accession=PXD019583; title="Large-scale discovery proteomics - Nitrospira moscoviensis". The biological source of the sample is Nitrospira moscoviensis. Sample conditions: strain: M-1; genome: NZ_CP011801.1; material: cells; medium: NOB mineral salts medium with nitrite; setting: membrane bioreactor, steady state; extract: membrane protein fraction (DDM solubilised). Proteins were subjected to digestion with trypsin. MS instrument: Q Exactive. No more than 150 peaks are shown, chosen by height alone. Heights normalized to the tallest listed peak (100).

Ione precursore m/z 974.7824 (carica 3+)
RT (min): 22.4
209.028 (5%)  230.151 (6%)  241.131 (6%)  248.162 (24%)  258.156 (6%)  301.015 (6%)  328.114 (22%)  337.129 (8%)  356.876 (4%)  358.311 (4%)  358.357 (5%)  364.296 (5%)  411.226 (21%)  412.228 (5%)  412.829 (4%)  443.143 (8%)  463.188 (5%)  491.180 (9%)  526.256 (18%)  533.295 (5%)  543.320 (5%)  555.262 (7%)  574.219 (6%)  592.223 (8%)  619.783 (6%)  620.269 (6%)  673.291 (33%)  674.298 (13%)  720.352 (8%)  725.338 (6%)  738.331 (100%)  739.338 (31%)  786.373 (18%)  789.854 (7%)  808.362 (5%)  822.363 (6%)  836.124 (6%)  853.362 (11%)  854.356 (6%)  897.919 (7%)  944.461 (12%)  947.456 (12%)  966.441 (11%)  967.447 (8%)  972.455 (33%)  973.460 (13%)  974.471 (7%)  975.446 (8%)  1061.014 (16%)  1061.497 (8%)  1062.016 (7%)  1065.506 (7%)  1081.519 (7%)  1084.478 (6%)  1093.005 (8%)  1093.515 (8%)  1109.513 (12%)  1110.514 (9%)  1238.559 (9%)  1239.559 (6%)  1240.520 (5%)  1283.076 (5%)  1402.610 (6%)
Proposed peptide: TREGNDLWHEM(ox)QESKVIDPDDYTK (0.99)
Mods: oxidation on M11; Theoretical neutral mass: 2921.3138 Da; Precursor error: +4.0 ppm; Intensity explained: 74%; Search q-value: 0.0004; Source protein: ATP synthase subunit beta (atpD, A0A0K2G7Z8); Protein positions: 192-215; Organism: Nitrospira moscoviensis; Neutral mass: 2921.325 Da; Order taken from the database: T1-R2, E3-D6, M11-K15, P19-D20, T23-K24
Peak identities: 248.162 (y2) | 411.226 (y3) | 526.256 (y4) | 738.331 (y6) | 853.362 (y7) | 966.441 (y8) | 1065.506 (y9) | 258.156 (b2) | 673.291 (b6) | 786.373 (b7) | 972.455 (b8) | 1109.513 (b9) | 555.262 (b9++) | 1238.559 (b10) | 619.783 (b10++) | 1093.005 (b18++) | 230.151 (y2-H2O) | 1402.610 (y23-NH3++) | 241.131 (b2-NH3) | 1084.478 (b18-NH3++) | 944.461 (a8) | 1081.519 (a9) | 328.114 (int DPD) | 443.143 (int DPDD) | 491.180 (int PDDY) | 592.223 (int PDDYT) | 412.228 (y3 isotope) | 674.298 (b6 isotope) | 739.338 (y6 isotope) | 967.447 (y8 isotope) | 973.460 (b8 isotope) | 974.471 (b8 2nd isotope) | 1093.515 (b18++ isotope) | 1110.514 (b9 isotope) | 1239.559 (b10 isotope)